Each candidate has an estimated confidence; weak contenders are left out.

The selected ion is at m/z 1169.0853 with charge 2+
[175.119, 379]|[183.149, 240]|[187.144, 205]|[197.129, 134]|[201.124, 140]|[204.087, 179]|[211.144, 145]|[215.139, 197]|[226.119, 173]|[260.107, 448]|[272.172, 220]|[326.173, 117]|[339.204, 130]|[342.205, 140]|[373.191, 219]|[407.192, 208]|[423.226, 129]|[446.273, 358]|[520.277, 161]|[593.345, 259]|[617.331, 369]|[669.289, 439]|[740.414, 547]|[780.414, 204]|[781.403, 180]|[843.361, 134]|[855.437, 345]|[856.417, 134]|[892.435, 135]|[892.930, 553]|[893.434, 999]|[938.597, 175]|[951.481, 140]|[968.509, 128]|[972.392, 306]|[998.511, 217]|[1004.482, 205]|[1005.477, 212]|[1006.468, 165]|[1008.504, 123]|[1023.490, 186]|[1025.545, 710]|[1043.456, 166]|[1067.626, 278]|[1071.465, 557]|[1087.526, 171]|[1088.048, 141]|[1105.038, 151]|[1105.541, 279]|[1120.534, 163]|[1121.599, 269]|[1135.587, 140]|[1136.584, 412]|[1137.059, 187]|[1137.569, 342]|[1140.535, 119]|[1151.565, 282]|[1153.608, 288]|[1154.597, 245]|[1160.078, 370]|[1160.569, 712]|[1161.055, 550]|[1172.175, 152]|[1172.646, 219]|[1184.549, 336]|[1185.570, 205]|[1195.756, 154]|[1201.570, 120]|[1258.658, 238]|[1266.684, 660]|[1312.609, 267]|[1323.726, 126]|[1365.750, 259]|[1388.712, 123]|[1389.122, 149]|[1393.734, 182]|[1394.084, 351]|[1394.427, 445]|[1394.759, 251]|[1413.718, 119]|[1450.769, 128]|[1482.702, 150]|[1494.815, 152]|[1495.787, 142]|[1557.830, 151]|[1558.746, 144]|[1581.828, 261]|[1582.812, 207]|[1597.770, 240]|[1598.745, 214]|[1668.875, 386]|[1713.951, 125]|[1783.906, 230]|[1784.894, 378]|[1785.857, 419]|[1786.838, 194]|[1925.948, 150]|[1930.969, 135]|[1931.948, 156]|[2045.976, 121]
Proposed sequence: KYDFDSSEVLQGLDFFGNKK (high)
Modifications: none
Source protein: Probable ATP-dependent RNA helicase DDX52 (DDX52, Q9Y2R4)
Residues: 34-53
Residues whose order the peaks leave open: G17-K20
Peak identities: 342.205 is internal-EVL, 407.192 is b3, 446.273 is y4, 593.345 is y5, 669.289 is b5, 740.414 is y6, 843.361 is b7, 855.437 is y7, 892.435 is y16^2, 951.481 is y8-17, 968.509 is y8, 972.392 is b8, 1008.504 is y9-17, 1023.490 is y18^2, 1025.545 is y9, 1071.465 is b9, 1087.526 is b19-17^2, 1105.038 is y19^2, 1105.541 is y19^2+i, 1135.587 is y10-18, 1136.584 is y10-17, 1153.608 is y10, 1160.078 is precursor-18^2, 1160.569 is precursor-17^2, 1184.549 is b10, 1266.684 is y11, 1312.609 is b11, 1365.750 is y12, 1482.702 is b13, 1494.815 is y13, 1581.828 is y14, 1597.770 is b14, 1668.875 is y15, 1783.906 is y16, 1930.969 is y17, 2045.976 is y18

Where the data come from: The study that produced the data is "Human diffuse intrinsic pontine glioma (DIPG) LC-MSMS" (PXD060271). The sample is from Homo sapiens. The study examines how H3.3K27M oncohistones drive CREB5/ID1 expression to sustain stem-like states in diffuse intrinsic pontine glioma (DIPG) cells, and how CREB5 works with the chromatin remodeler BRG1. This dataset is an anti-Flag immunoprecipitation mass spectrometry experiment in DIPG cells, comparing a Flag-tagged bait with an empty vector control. Recorded for this sample: material: cells; extract: anti-Flag immunoprecipitation. The proteins were cleaved with trypsin. Fragmentation was carried out by HCD, with Q Exactive HF as the instrument.